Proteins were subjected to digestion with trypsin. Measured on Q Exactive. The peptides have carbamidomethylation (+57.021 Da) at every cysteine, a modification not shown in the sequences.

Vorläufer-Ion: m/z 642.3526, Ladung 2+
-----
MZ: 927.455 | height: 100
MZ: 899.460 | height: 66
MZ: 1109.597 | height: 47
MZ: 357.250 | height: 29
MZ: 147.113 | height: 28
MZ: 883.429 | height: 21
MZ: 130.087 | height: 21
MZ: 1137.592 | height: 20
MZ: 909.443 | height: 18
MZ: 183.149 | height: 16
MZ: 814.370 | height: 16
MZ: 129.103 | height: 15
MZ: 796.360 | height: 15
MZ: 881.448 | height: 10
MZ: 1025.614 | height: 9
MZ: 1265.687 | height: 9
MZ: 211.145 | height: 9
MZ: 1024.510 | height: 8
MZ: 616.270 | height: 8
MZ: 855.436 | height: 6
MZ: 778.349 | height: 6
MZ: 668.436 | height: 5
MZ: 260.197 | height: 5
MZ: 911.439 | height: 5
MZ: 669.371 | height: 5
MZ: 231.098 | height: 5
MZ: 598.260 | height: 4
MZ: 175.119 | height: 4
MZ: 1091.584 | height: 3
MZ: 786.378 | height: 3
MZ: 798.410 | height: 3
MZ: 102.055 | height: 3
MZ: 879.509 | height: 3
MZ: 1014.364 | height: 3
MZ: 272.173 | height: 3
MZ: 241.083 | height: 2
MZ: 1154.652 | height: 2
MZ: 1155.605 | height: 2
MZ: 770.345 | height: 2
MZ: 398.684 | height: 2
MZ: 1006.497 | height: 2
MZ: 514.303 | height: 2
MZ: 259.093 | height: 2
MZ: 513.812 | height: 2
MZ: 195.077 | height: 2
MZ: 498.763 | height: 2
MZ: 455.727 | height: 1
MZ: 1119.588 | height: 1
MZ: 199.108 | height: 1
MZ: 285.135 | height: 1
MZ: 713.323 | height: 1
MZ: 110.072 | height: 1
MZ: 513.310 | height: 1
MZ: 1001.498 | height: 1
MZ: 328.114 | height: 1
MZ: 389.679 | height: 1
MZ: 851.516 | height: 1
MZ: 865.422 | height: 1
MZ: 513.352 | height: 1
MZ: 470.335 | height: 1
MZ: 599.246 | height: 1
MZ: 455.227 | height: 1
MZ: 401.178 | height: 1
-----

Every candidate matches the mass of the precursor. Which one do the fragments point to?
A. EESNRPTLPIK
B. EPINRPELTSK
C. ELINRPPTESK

A, which is EESNRPTLPIK.

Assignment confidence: almost certain, 99%
Assignments:
| m/z | ion |
|---|---|
| 102.055 | a1 |
| 129.103 | y1-H2O |
| 130.087 | y1-NH3 |
| 147.113 | y1 |
| 183.149 | internal LP-CO |
| 199.108 | internal PT |
| 211.145 | internal LP |
| 231.098 | a2 |
| 241.083 | b2-H2O |
| 259.093 | b2 |
| 260.197 | y2 |
| 328.114 | b3-H2O |
| 357.250 | y3 |
| 398.684 | b7-H2O(2+) |
| 455.227 | b8-H2O(2+) |
| 470.335 | y4 |
| 513.310 | y9(2+) |
| 598.260 | b5-H2O |
| 599.246 | b5-NH3 |
| 616.270 | b5 |
| 668.436 | y6 |
| 713.323 | b6 |
| 786.378 | a7 |
| 796.360 | b7-H2O |
| 814.370 | b7 |
| 899.460 | a8 |
| 909.443 | b8-H2O |
| 927.455 | b8 |
| 1006.497 | b9-H2O |
| 1024.510 | b9 |
| 1025.614 | y9 |
| 1109.597 | a10 |
| 1119.588 | b10-H2O |
| 1137.592 | b10 |
| 1154.652 | y10 |